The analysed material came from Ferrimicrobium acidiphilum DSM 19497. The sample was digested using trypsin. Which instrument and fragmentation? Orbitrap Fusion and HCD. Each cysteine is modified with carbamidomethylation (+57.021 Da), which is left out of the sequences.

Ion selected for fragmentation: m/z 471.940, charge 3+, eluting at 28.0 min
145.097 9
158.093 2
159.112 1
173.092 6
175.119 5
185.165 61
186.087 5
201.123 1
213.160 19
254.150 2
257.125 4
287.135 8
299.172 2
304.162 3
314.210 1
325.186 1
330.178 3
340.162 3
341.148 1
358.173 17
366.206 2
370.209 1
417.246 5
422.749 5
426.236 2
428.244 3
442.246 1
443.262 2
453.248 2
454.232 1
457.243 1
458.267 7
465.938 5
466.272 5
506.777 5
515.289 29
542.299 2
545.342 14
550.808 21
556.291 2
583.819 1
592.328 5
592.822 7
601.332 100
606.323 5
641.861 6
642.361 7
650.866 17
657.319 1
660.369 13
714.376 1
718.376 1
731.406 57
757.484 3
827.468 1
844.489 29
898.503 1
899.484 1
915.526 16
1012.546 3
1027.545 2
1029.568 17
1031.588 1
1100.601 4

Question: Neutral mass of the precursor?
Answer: 1412.798 Da [(m/z − 1.00728) × 3].

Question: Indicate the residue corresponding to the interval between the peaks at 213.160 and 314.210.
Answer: Delta = 101.050; match: threonine (T) (residue mass 101.048).

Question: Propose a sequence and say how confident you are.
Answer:
1) LVTANAIADKLER (confidence 99%)

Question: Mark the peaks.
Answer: 601.332 y11²⁺, 185.165 a2, 731.406 y6, 515.289 y9²⁺, 844.489 y7, 550.808 y10²⁺, 213.160 b2, 650.866 y12²⁺, 1029.568 y9, 358.173 internal TANA, 915.526 y8, 545.342 y4, 660.369 y5, 145.097 internal TA-CO, 287.135 y2-NH3, 642.361 y5-H2O, 592.822 y11-NH3²⁺, 458.267 y8²⁺, 641.861 y12-H2O²⁺, 173.092 internal TA, 175.119 y1, 466.272 precursor-H2O³⁺ 13C, 417.246 y3, 186.087 internal AN, 465.938 precursor-H2O³⁺, 592.328 y11-H2O²⁺, 422.749 y7²⁺, 506.777 y9-NH3²⁺, 1100.601 y10, 257.125 internal ANA, 1012.546 y9-NH3, 304.162 y2, 299.172 internal NAI, 158.093 y1-NH3, 542.299 y10-NH3²⁺, 366.206 y6²⁺, 714.376 y6-NH3, 201.123 internal VT, 898.503 y8-NH3, 370.209 internal ANAI, 827.468 y7-NH3, 314.210 b3

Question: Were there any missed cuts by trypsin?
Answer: 1, located after K10.

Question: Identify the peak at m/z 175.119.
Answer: At m/z 175.119 the ion is y1, which denotes the last residue (R), charge 1+.

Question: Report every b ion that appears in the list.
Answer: b2 and b3.